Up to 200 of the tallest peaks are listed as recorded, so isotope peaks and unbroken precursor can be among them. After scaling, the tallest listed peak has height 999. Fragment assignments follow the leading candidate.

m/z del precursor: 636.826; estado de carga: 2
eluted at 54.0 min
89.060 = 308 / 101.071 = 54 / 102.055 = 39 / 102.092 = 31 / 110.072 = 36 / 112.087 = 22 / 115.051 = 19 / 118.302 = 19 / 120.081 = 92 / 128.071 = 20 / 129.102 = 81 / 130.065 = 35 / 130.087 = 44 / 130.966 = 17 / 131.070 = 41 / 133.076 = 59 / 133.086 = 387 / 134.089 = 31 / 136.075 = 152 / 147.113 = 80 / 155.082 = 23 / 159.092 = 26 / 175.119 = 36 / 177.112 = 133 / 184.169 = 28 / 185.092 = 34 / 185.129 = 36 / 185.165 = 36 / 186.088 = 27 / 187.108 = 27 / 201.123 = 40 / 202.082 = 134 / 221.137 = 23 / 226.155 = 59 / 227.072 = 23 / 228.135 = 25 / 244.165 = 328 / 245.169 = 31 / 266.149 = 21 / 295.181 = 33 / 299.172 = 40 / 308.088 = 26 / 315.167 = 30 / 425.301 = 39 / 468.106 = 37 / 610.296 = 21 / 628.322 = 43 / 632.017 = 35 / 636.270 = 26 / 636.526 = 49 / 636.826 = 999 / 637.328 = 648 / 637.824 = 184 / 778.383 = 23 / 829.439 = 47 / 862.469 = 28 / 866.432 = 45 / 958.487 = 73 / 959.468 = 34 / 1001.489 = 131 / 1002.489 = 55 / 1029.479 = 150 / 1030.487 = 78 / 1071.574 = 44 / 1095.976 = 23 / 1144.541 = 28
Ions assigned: 129.10 y1-H2O, 130.09 y1-NH3, 136.08 imm Y, 147.11 y1, 202.08 b2, 226.16 y2-H2O, 244.17 y2, 245.17 y2 isotope, 315.17 b3, 628.32 precursor-NH3 2+, 636.83 precursor 2+, 637.33 precursor 2+ isotope, 637.82 precursor 2+ 2nd isotope, 866.43 b8, 958.49 y8, 1001.49 a9, 1002.49 a9 isotope, 1029.48 b9, 1030.49 b9 isotope, 1071.57 y9
Sequence: SNLESILSYPK and a sodium ion in place of a proton (+21.982 Da), position not fixed by the fragments, very likely, 90%
From protein: Plasma protease C1 inhibitor (Serping1, P97290); Residues: 196-206; Observed mass: 1271.637 Da

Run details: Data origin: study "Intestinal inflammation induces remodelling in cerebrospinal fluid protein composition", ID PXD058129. The biological source of the sample is Mus musculus. Sample details: material: cerebrospinal fluid; extract: ENRICH-iST bead enrichment. The proteins underwent trypsin digestion. Measured on Q Exactive.